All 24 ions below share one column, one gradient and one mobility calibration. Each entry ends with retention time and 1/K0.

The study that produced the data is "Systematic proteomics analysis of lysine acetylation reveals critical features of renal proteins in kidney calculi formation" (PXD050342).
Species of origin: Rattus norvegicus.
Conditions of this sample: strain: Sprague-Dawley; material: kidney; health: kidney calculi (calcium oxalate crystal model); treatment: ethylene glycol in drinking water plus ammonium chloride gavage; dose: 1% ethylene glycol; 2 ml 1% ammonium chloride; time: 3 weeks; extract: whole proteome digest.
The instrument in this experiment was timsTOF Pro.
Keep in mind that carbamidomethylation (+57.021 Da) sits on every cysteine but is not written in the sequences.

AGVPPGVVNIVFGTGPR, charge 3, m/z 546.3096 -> 1/K0 0.852, RT 78.0 min
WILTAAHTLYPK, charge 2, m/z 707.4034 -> 1/K0 1.089, RT 52.2 min
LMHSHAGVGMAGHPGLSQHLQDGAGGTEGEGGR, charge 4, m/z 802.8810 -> 1/K0 1.009, RT 19.8 min
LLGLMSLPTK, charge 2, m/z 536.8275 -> 1/K0 0.896, RT 67.9 min
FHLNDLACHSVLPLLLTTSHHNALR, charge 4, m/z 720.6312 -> 1/K0 0.971, RT 72.3 min
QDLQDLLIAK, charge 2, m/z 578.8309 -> 1/K0 0.952, RT 60.8 min
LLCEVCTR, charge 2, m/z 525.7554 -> 1/K0 0.874, RT 21.4 min
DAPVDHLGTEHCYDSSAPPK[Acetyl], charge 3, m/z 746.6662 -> 1/K0 0.950, RT 28.1 min
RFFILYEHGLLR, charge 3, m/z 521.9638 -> 1/K0 0.835, RT 59.8 min
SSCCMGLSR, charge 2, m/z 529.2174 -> 1/K0 0.863, RT 13.8 min
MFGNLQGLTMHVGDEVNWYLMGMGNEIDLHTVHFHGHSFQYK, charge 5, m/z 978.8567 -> 1/K0 1.149, RT 80.3 min
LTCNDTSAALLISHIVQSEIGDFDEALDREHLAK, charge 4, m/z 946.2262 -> 1/K0 1.152, RT 83.3 min
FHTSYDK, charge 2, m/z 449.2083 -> 1/K0 0.813, RT 8.0 min
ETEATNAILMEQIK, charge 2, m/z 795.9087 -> 1/K0 1.091, RT 52.1 min
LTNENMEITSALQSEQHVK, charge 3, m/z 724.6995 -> 1/K0 1.018, RT 44.0 min
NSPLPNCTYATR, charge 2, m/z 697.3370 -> 1/K0 0.998, RT 24.9 min
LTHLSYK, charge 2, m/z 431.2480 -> 1/K0 0.807, RT 11.2 min
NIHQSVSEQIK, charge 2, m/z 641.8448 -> 1/K0 0.954, RT 11.1 min
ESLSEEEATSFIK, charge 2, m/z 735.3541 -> 1/K0 1.018, RT 48.8 min
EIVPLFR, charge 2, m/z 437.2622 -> 1/K0 0.823, RT 58.2 min
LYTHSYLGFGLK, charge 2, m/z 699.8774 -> 1/K0 1.042, RT 50.8 min
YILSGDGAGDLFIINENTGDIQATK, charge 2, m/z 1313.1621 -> 1/K0 1.358, RT 78.6 min
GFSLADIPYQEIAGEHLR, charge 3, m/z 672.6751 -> 1/K0 0.938, RT 76.6 min
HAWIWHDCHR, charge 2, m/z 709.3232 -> 1/K0 1.007, RT 16.1 min